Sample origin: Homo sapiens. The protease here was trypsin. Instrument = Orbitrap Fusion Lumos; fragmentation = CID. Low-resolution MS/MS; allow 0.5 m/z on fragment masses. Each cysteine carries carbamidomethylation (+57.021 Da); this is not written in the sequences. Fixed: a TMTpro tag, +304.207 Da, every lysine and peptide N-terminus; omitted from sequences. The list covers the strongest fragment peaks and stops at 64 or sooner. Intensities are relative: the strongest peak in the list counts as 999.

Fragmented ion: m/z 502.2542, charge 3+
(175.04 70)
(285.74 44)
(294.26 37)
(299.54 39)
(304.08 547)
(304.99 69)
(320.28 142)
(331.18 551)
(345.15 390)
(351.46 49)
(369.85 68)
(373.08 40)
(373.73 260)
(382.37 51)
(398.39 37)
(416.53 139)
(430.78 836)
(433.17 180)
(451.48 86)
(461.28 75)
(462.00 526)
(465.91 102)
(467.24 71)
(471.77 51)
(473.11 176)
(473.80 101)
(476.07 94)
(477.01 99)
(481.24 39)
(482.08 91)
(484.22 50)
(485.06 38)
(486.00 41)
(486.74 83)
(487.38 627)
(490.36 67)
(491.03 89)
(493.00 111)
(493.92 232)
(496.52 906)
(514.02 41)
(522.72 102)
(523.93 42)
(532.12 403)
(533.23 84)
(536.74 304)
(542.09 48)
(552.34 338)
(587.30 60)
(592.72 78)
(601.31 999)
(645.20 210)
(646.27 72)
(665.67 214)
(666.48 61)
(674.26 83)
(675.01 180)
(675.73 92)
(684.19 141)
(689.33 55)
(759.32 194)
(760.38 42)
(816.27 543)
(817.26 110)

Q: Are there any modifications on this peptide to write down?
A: None to report.

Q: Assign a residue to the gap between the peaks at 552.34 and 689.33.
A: A gap of 136.99 fits histidine (H), residue mass 137.06.

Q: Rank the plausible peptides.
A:
1) SCHGNLVEER, 0.99

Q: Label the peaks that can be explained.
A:
b8²⁺: 601.31
p-H2O³⁺: 496.52
b5²⁺: 430.78
b6²⁺: 487.38
y2: 304.08
y7: 816.27
y4: 532.12
b3²⁺: 345.15
b2: 552.34
b7²⁺: 536.74
b4²⁺: 373.73
b9²⁺: 665.67
y5: 645.20
y6: 759.32
y3: 433.17
y7 isotope: 817.26
y8²⁺: 477.01
y4 isotope: 533.23
y5 isotope: 646.27
y1: 175.04
b3: 689.33
y6 isotope: 760.38

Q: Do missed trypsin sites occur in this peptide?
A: No missed cleavages.

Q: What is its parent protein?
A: Xin actin-binding repeat-containing protein 2 (XIRP2, A4UGR9), residues 1829 to 1838.